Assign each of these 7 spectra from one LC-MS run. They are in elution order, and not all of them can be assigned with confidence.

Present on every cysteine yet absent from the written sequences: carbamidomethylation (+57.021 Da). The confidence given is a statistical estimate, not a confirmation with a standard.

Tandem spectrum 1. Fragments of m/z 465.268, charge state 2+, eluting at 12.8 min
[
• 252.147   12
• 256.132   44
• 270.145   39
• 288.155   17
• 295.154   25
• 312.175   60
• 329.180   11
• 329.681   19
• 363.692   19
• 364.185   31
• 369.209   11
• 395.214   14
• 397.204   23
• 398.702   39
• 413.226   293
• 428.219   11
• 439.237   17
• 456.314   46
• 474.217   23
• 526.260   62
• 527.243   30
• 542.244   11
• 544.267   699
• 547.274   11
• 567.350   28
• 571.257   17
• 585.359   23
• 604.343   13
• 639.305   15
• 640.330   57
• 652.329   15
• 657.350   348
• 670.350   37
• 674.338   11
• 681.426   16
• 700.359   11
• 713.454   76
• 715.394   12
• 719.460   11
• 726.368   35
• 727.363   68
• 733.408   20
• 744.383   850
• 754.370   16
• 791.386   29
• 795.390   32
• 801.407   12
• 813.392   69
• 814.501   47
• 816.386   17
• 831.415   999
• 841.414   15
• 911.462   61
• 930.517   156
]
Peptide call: DTKEPVIK
Confidence in the match: very likely, 90%
Mods: none
Chemical formula: C41H72N10O14
Intensity explained: 6%
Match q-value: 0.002
Taxon: Flavobacterium johnsoniae
Identified fragments: 456.314 (y4) | 474.217 (b4) | 567.350 (y5-H2O) | 585.359 (y5) | 652.329 (b6-H2O) | 713.454 (y6) | 814.501 (y7)

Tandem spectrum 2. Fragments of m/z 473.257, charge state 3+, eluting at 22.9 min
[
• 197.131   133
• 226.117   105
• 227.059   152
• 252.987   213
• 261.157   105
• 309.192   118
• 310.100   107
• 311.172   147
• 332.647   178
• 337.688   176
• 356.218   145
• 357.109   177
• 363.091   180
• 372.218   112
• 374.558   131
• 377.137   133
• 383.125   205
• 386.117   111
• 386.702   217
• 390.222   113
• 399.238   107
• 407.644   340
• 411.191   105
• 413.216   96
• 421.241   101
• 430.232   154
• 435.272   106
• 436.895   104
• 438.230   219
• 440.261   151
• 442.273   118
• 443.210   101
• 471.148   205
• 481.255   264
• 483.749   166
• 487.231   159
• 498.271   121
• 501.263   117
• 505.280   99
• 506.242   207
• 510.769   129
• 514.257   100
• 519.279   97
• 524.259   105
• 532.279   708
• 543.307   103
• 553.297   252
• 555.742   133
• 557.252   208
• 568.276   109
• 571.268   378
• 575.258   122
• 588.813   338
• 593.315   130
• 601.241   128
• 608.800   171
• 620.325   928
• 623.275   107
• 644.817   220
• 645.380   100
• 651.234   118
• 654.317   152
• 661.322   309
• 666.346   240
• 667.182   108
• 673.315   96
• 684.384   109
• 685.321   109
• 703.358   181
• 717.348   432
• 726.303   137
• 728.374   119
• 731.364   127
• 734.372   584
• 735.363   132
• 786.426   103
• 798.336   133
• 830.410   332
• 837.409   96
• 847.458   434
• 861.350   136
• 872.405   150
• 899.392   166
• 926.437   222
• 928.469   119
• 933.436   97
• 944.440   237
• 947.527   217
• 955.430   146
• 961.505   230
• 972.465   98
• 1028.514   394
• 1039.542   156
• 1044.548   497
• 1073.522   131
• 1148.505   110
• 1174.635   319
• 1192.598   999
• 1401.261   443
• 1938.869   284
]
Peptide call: ELLTNINTEDKK
Confidence in the match: near certain, 99%
Mods: none
Chemical formula: C60H104N16O23
Intensity explained: 25%
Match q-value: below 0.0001
Taxon: Flavobacterium johnsoniae
Identified fragments: 356.218 (b3) | 372.218 (y3-H2O) | 481.255 (y8²⁺) | 501.263 (y4-H2O) | 519.279 (y4) | 553.297 (b5-H2O) | 620.325 (y5) | 684.384 (b6) | 717.348 (y6-NH3) | 734.372 (y6) | 830.410 (y7-NH3) | 847.458 (y7) | 961.505 (y8) | 1028.514 (b9) | 1044.548 (y9-H2O)

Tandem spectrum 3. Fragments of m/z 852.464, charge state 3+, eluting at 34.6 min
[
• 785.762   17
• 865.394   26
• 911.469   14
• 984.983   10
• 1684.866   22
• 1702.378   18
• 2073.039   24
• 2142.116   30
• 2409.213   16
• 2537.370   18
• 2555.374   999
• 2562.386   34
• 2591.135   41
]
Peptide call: TVVLAIHHPLLSNGTHGGQFSLEK
Confidence in the match: toss-up, 60%
Identified fragments: 785.762 (y22³⁺) | 911.469 (y17²⁺) | 1684.866 (y16) | 2555.374 (precursor)

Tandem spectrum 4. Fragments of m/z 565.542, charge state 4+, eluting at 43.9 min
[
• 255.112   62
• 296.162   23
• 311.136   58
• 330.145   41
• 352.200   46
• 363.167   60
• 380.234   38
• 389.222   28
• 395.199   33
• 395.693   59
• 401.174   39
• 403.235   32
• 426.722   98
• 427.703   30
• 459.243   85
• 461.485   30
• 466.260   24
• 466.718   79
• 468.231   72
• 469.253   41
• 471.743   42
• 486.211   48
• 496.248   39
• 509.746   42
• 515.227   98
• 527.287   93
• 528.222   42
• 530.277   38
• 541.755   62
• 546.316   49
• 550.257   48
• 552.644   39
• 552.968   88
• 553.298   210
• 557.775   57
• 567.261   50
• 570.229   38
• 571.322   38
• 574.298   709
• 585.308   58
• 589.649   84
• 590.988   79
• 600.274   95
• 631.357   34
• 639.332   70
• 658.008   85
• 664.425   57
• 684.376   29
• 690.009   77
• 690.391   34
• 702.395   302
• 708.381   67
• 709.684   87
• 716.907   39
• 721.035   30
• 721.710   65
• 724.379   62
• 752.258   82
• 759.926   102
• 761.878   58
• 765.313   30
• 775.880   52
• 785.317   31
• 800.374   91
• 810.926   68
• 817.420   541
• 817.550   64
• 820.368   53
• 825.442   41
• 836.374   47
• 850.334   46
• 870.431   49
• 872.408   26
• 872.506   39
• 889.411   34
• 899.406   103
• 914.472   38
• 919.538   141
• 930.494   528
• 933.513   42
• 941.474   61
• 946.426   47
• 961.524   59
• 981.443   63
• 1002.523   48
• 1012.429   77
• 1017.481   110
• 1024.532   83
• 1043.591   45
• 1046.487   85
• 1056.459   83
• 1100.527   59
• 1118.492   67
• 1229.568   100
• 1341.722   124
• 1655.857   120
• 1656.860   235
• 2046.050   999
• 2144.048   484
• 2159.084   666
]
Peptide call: VNGGFEHSGLFALIDKDGNIR
Confidence in the match: very likely, 90%
Mods: none
Chemical formula: C100H155N29O31
Intensity explained: 35%
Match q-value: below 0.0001
Taxon: Flavobacterium johnsoniae
Identified fragments: 311.136 (b4-NH3) | 389.222 (internal GLFA) | 552.644 (y15³⁺) | 574.298 (y5) | 600.274 (b12-NH3²⁺) | 631.357 (y11²⁺) | 684.376 (y6-H2O) | 702.395 (y6) | 759.926 (y14²⁺) | 817.420 (y7) | 930.494 (y8) | 981.443 (b10-NH3) | 1043.591 (y9) | 2046.050 (y19)

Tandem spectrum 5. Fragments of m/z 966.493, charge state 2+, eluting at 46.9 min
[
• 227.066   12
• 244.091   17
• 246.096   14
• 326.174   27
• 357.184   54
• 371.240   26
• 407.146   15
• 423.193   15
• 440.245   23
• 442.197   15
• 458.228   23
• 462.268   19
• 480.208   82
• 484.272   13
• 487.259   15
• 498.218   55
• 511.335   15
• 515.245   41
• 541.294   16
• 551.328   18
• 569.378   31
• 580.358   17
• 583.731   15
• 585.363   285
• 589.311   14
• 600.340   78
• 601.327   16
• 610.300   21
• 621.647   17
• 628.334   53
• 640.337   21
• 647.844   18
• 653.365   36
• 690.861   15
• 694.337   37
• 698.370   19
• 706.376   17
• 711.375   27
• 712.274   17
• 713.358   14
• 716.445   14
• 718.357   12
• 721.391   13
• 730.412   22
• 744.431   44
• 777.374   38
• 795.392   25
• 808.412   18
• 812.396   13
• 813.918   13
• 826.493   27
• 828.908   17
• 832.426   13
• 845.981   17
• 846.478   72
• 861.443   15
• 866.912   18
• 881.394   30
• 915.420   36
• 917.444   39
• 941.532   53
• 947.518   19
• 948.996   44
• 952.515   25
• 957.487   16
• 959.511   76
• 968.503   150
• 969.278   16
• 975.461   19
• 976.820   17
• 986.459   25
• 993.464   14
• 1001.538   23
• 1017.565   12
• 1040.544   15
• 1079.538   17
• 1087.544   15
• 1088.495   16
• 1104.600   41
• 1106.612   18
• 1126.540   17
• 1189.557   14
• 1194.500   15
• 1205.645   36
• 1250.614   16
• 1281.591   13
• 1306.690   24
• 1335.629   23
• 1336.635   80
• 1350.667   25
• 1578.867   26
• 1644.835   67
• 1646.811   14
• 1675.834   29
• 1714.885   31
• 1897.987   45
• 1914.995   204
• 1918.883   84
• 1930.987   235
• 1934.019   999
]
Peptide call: ISSPVIFTTAYDEYAVR
Confidence in the match: very likely, 90%
Mods: none
Chemical formula: C89H134N20O28
Intensity explained: 6%
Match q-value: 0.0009
Taxon: Flavobacterium johnsoniae
Identified fragments: 484.272 (b5) | 744.431 (b7) | 813.918 (y14-H2O²⁺) | 915.420 (y7) | 957.487 (precursor-H2O²⁺) | 986.459 (y8) | 1017.565 (b10) | 1335.629 (y11) | 1644.835 (y14)

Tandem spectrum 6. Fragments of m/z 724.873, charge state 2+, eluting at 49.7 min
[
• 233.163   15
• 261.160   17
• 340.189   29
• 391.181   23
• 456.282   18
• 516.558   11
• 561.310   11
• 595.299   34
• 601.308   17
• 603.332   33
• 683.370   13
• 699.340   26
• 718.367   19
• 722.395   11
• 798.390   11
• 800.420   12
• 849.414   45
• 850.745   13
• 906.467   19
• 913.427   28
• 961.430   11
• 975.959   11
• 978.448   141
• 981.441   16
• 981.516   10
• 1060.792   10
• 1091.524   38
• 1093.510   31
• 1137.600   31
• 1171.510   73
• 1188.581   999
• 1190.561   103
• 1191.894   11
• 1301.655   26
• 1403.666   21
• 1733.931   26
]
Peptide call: FLPLEMDLVDEK
Confidence in the match: near certain, 99%
Mods: none
Chemical formula: C66H105N13O21S
Intensity explained: 73%
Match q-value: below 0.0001
Taxon: Flavobacterium johnsoniae
Identified fragments: 233.163 (a2) | 261.160 (b2) | 340.189 (internal PLE) | 391.181 (y3) | 603.332 (y5) | 699.340 (internal PLEMDL) | 718.367 (y6) | 849.414 (y7) | 961.430 (y8-NH3) | 978.448 (y8) | 1091.524 (y9) | 1188.581 (y10) | 1301.655 (y11)

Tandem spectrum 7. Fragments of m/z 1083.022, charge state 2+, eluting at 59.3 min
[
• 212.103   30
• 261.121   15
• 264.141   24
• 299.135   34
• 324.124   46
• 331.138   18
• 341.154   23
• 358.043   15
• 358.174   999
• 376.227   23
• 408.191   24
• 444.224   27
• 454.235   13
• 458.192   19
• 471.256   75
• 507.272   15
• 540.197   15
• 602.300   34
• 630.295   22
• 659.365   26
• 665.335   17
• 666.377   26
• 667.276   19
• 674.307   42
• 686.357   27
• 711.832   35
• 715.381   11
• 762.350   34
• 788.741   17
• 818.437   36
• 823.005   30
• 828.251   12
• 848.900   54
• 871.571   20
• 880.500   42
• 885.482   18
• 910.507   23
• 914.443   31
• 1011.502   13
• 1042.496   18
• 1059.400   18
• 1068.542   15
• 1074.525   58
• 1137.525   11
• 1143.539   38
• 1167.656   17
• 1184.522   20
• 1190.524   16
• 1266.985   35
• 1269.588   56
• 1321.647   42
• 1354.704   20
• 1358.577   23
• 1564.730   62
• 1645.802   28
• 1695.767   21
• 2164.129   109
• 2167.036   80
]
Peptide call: YVIYFNDLDGSYLMIPNQ
Confidence in the match: near certain, 99%
Mods: none
Chemical formula: C101H145N21O30S
Intensity explained: 51%
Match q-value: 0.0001
Identified fragments: 212.103 (internal PN) | 261.121 (y2) | 358.174 (y3) | 376.227 (b3) | 454.235 (y4-NH3) | 458.192 (internal NDLD) | 471.256 (y4) | 602.300 (y5) | 686.357 (b5) | 715.381 (y6) | 1011.502 (b8-NH3) | 1137.525 (y10) | 1143.539 (b9) | 1269.588 (b11-H2O)

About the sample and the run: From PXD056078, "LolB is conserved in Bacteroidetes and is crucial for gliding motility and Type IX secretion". The biological material was derived from Flavobacterium johnsoniae. The protease here was trypsin. Mass spectrometer used: timsTOF Pro.